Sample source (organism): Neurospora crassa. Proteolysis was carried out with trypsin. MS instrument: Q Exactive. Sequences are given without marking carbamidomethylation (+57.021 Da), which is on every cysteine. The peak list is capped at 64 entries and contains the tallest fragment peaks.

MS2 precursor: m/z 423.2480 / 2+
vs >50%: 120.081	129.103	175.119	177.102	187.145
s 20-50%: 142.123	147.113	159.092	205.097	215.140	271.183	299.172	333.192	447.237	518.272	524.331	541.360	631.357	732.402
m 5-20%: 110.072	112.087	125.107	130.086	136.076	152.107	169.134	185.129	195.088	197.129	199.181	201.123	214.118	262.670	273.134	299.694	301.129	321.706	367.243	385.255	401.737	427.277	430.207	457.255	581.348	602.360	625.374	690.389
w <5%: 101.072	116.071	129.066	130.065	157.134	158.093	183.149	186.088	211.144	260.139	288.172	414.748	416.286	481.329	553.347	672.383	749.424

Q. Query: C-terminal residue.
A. Lysine, symbol K.

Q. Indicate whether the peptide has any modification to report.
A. No modification to report.

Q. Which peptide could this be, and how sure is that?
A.
#1 LTLANWK (99%)

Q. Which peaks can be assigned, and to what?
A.
mz,ion
129.10,y1-H2O
130.09,y1-NH3
147.11,y1
159.09,immonium W
187.15,a2
197.13,b2-H2O
215.14,b2
299.17,internal-LAN
333.19,y2
430.21,y3-NH3
447.24,y3
518.27,y4
631.36,y5
732.40,y6

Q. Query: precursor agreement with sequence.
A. The error is +0.9 ppm relative to the theoretical m/z of 423.2476.

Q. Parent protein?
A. Peptidyl-tRNA hydrolase (NCU06790, Q1K8Y4), residues 77 to 83.

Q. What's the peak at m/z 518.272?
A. The signal at m/z 518.272 is annotated y4: the last 4 residues (ANWK), charge 1+.